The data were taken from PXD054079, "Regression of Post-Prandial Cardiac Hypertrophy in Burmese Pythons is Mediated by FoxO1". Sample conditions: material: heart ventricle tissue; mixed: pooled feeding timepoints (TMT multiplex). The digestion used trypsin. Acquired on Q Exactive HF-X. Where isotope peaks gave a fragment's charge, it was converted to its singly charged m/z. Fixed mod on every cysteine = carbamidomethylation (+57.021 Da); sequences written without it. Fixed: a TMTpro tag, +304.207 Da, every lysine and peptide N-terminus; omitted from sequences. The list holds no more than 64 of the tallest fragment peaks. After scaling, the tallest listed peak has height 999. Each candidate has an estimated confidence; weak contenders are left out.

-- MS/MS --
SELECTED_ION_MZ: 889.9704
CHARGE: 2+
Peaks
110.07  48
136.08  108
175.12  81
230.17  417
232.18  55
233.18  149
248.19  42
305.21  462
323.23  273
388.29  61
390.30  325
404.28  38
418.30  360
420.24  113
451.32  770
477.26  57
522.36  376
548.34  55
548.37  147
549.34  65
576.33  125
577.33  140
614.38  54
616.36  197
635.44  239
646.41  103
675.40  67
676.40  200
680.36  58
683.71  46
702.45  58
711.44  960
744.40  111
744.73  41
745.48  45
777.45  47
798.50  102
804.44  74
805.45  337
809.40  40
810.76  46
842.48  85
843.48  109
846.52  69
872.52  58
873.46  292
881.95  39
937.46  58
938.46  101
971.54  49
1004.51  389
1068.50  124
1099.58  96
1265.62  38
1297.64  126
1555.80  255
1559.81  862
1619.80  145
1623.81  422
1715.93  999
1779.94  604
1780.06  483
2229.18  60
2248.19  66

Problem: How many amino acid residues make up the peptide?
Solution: Number of residues: 9.

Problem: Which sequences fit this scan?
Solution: IM[Oxidation]DEQMPYK
Match confidence: firm, 99%
Lower-ranked matches: none

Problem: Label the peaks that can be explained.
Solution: 136.08 imm. Y | 305.21 intact tag | 390.30 a1 | 418.30 b1 | 451.32 y1 | 614.38 y2 | 616.36 b3-CH4SO | 680.36 b3 | 711.44 y3 | 809.40 b4 | 842.48 y4 | 873.46 b5-CH4SO | 937.46 b5 | 1004.51 b6-CH4SO | 1068.50 b6 | 1099.58 y6 | 1297.64 y8-CH4SO

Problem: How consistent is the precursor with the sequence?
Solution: From the calculated m/z, 889.9693, an error of +1.3 ppm follows.

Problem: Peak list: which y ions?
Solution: y1, y2, y3, y4 and y6.